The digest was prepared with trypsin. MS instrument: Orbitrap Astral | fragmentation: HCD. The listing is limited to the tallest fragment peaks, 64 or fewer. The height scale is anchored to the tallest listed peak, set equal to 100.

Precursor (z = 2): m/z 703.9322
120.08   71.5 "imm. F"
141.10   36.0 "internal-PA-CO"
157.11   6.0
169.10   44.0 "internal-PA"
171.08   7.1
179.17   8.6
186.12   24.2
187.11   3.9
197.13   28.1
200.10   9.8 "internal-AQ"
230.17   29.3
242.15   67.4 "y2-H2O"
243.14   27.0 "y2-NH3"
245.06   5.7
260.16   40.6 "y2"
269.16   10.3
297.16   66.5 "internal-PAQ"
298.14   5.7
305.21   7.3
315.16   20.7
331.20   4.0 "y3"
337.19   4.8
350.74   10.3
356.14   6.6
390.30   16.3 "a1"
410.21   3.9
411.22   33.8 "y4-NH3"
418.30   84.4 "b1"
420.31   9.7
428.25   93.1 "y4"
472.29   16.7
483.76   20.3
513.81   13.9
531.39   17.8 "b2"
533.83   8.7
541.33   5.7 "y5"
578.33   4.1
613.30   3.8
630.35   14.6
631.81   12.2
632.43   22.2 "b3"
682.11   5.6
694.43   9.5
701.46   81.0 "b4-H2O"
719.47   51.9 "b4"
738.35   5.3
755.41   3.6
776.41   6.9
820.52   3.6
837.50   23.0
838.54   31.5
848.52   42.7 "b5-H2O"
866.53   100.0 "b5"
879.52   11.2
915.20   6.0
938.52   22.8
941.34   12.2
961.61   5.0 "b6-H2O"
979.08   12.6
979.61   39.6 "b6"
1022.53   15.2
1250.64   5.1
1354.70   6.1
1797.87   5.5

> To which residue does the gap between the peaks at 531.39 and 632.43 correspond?
A difference of 101.04 is observed; it matches threonine (T), residue mass 101.05.

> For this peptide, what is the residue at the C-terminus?
Residue: leucine or isoleucine (L/I).

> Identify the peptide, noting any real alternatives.
(+304.21)-LLTSFLPAQL (confidence 0.99)

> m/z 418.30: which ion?
m/z 418.30 is b1: the first residue (L), charge 1+.

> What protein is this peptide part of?
Amino acid transporter heavy chain SLC3A2 (SLC3A2, P08195), residues 440 to 449.

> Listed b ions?
b1, b2, b3, b4, b5 and b6.